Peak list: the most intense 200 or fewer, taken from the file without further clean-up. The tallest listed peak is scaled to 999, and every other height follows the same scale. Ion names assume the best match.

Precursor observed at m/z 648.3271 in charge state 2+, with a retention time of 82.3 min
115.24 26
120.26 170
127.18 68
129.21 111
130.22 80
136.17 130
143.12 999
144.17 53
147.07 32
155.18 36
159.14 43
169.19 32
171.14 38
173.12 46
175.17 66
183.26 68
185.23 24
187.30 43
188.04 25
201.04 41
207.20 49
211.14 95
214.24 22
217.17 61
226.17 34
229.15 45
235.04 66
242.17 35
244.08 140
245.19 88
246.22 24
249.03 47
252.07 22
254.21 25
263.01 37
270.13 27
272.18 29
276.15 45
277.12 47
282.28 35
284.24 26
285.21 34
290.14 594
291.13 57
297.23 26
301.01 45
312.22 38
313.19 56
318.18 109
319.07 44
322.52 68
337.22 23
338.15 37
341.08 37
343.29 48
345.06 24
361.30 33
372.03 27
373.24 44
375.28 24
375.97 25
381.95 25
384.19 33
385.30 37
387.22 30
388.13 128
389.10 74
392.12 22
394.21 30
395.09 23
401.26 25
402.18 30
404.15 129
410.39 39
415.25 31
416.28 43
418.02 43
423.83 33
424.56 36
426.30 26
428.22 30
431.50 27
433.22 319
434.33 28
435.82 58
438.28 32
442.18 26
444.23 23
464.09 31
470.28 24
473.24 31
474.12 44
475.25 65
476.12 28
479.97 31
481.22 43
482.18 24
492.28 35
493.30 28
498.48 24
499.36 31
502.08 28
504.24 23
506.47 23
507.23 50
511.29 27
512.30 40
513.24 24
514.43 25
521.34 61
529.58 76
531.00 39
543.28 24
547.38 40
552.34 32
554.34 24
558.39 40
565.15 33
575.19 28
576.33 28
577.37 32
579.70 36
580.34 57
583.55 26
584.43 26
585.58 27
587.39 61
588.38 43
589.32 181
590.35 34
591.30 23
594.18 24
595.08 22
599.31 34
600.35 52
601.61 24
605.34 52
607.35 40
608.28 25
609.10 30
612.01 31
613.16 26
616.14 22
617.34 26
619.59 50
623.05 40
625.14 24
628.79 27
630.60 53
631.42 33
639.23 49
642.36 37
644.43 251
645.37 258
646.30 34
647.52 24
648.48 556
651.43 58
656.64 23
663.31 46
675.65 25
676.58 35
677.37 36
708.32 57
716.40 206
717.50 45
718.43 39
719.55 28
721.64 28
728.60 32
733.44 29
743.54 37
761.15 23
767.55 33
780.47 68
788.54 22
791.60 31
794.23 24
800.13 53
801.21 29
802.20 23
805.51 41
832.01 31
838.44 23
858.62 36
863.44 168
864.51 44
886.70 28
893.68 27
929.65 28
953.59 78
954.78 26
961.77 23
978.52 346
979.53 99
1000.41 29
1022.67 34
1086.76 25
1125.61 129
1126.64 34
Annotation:
244.08 → y2 +PK
404.15 → y3 +C[Carbamidomethyl]
475.25 → y4 +A
645.37 → y6 +GL
716.40 → y7 +A
863.44 → y8 +F
978.52 → y9 +D
1125.61 → y10 +F
171.14 → b1 +[Carbamidomethyl]-L
318.18 → b2 +F
433.22 → b3 +D
580.34 → b4 +F
708.32 → b6 +AG
129.21 → y1-H2O
415.25 → b3-H2O
143.12 → a1
290.14 → a2
552.34 → a4
120.26 → Imm-F
434.33 → b3 13C
476.12 → y4 13C
646.30 → y6 13C
717.50 → y7 13C
979.53 → y9 13C
1126.64 → y10 13C
Proposed peptides:
1. [Carbamidomethyl]-LFDFAGLAC[Carbamidomethyl]PK [85%]
Mods: carbamidomethylation on the N-terminus and carbamidomethylation on C9
Cleavages seen: 9 of 10
Observed mass: 1294.640 Da

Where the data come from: Sample: Methylorubrum extorquens PA1. Sample conditions: strain: PA1; material: bacterial cells. The digest was prepared with trypsin. Instrument: Orbitrap Fusion, HCD. The fragment scans are low resolution (about ±0.5 m/z).